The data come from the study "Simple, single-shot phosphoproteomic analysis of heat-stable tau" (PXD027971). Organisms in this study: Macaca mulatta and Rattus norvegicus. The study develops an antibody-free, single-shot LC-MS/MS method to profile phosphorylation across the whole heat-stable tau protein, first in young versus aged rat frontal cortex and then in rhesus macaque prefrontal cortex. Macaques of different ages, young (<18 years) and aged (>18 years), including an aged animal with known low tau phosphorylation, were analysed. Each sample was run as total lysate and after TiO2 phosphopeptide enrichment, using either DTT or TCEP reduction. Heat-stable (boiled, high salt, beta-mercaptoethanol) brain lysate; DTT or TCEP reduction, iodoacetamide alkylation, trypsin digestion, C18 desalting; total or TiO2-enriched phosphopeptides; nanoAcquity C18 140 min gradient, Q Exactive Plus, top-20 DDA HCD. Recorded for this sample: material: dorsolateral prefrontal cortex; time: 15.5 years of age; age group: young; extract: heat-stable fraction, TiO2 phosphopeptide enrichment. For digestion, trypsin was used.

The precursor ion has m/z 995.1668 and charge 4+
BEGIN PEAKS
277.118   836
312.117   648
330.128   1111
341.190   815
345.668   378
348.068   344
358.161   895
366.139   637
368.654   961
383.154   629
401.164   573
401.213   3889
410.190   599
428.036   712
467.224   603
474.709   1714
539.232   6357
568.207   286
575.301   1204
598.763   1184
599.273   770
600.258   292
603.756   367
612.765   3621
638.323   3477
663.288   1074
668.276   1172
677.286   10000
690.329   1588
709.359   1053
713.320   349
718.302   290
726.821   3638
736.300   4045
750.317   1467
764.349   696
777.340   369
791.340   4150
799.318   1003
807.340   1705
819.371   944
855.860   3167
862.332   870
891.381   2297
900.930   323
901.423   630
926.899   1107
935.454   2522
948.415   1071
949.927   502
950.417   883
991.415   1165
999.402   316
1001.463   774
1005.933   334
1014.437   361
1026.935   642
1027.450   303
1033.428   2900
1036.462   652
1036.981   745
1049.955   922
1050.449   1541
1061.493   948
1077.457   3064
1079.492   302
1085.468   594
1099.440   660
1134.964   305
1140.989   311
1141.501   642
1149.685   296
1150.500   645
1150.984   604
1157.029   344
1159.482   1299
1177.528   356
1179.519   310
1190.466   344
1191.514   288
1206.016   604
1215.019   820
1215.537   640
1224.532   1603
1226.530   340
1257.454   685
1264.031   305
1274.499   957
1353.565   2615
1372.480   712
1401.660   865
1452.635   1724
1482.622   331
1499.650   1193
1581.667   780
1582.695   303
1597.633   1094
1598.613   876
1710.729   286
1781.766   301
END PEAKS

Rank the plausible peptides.
RPSPHDEEEFEVEEAAEAQAEPKDGS[+79.9663]PEAPAS[+79.9663]PER
Est. probability: 99%

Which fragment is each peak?
- 677.29: b11++
- 539.23: b9++
- 791.34: b13++
- 736.30: y6
- 401.21: y3
- 726.82: b12++
- 612.77: b10++
- 638.32: y6-H3PO4
- 855.86: b14++
- 1077.46: b9
- 1033.43: y9
- 1353.57: b11
- 935.45: y9-H3PO4
- 891.38: b15++
- 1452.64: b12
- 474.71: b8++
- 807.34: y7
- 1224.53: b10
- 690.33: b6
- 1050.45: y20-H3PO4++ iso1
- 750.32: y14-H3PO4++
- 1159.48: y11-H3PO4
- 575.30: b5
- 1499.65: y14-H3PO4
- 668.28: b11-H2O++
- 991.42: b17++
- 330.13: internal EEA
- 926.90: b16++
- 1597.63: y14
- 948.42: b8
- 709.36: y7-H3PO4
- 799.32: y14++
- 368.65: y6++
- 1274.50: y34+++
- 819.37: b7
- 1049.96: y20-H3PO4++
- 358.16: internal EVE
- 277.12: internal EF
- 341.19: b3
- 1581.67: b13
- 1372.48: y12
- 1257.45: y11
- 312.12: internal EEA-H2O
- 1026.94: b18++
- 410.19: b7++
- 1085.47: y21-H3PO4++
- 401.16: internal EEAA
- 949.93: y18-H3PO4++
- 345.67: b6++
- 603.76: b10-H2O++
- 1014.44: y19-H3PO4++
- 1190.47: y22-NH3++
- 1264.03: y24-H3PO4++
- 1781.77: b15
- 568.21: y4
- 1710.73: b14